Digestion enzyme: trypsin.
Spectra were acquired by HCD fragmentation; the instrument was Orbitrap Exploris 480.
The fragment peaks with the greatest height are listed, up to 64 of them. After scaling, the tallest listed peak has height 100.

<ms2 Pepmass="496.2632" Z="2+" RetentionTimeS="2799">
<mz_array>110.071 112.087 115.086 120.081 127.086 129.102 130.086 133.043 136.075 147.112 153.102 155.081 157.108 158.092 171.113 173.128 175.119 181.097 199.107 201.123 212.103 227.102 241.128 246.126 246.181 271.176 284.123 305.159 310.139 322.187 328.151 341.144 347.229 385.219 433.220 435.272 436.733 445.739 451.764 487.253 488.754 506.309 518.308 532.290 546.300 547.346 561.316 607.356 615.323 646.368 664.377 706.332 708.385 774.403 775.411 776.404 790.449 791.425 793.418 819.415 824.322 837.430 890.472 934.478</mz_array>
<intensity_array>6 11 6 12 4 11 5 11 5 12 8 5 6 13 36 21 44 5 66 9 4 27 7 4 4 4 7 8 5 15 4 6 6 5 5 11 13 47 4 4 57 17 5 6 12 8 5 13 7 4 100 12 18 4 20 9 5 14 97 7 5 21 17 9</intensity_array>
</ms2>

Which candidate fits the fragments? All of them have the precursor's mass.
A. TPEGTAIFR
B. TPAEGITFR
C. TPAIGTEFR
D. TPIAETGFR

A.

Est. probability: 0.99
Assigned peaks:
- 112.087: immonium R-17
- 120.081: immonium F
- 157.108: y1-18
- 158.092: y1-17
- 171.113: a2
- 175.119: y1
- 181.097: b2-18
- 199.107: b2
- 227.102: PE internal
- 284.123: PEG internal
- 305.159: y2-17
- 310.139: b3-18
- 322.187: y2
- 328.151: b3
- 435.272: y3
- 436.733: y8-18^2
- 445.739: y8^2
- 487.253: p-18^2
- 506.309: y4
- 607.356: y5
- 646.368: y6-18
- 664.377: y6
- 775.411: y7-18
- 793.418: y7
- 890.472: y8